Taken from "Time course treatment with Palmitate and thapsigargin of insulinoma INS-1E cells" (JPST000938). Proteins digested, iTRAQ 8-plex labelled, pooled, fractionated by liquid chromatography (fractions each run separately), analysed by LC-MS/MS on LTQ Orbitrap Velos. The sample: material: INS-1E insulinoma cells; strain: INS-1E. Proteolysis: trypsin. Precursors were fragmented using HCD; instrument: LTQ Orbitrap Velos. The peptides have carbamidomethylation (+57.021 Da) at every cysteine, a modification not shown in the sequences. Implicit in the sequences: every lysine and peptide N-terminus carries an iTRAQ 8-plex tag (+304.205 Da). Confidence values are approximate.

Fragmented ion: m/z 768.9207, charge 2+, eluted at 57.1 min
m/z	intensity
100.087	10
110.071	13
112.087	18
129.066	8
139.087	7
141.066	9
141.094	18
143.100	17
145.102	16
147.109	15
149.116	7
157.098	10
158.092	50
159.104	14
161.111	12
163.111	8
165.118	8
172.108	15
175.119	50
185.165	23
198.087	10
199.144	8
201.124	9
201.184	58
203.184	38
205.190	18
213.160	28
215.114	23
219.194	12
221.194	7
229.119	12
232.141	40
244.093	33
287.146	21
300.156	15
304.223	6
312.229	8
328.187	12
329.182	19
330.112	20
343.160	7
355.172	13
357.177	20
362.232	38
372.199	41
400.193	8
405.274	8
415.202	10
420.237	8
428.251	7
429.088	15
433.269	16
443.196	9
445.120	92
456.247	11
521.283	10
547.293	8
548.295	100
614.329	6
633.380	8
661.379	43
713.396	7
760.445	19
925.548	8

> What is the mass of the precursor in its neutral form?
The value is 1535.827 Da, the product of (m/z − 1.00728) and 2.

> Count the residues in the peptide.
12 amino acid residues.

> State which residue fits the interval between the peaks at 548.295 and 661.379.
Subtraction gives 113.084, which matches the residue mass of leucine or isoleucine (L/I) (113.084).

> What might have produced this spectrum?
1) GADLVVIEGM(ox)GR: very high

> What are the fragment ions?
b3 at 548.295 | y1 at 175.119 | y1-NH3 at 158.092 | b4 at 661.379 | y4-CH4SO at 372.199 | y2 at 232.141 | b1 at 362.232 | y2-NH3 at 215.114 | b5 at 760.445 | Imm-R-NH3 at 112.087 | b2 at 433.269 | internal ADL at 300.156 | internal DLV at 328.187 | a2 at 405.274 | internal LVV at 312.229 | y9-CH4SO at 925.548 | a4 at 633.380 | y7-CH4SO at 713.396 | y6-CH4SO at 614.329

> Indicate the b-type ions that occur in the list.
b1, b2, b3, b4 and b5.

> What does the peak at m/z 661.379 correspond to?
Peak m/z 661.379 -> b4: the first 4 residues (GADL), charge 1+.

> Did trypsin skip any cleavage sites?
No, none.